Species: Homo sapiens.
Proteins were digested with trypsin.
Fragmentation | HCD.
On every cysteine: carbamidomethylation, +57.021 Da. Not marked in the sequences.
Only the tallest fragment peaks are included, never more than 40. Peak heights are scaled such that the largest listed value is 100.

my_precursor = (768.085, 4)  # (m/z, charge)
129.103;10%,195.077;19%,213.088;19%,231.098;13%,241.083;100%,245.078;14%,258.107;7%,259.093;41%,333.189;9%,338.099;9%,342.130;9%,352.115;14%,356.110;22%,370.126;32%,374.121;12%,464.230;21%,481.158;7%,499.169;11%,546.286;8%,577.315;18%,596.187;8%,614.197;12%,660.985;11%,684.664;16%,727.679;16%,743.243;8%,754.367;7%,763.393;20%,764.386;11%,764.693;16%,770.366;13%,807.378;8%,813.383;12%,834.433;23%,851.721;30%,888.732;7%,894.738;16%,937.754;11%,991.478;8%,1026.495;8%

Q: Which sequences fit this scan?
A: {"EEEEDEQEASEEKASEEEKAWLMASR": 0.99}

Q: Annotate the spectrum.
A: y3 = 333.189; y4 = 464.230; y5 = 577.315; y6 = 763.393; y7 = 834.433; y9 2+ = 546.286; y13 2+ = 754.367; y17 3+ = 660.985; y18 2+ = 1026.495; y18 3+ = 684.664; y19 3+ = 727.679; y20 3+ = 770.366; y21 3+ = 813.383; y22 3+ = 851.721; y23 3+ = 894.738; y24 3+ = 937.754; b2 = 259.093; b2-H2O = 241.083; b3-H2O = 370.126; b4-H2O = 499.169; b5-H2O = 614.197; b6-H2O = 743.243; a2 = 231.098; int. ED = 245.078; int. EQ = 258.107; int. EED-H2O = 356.110; int. EED = 374.121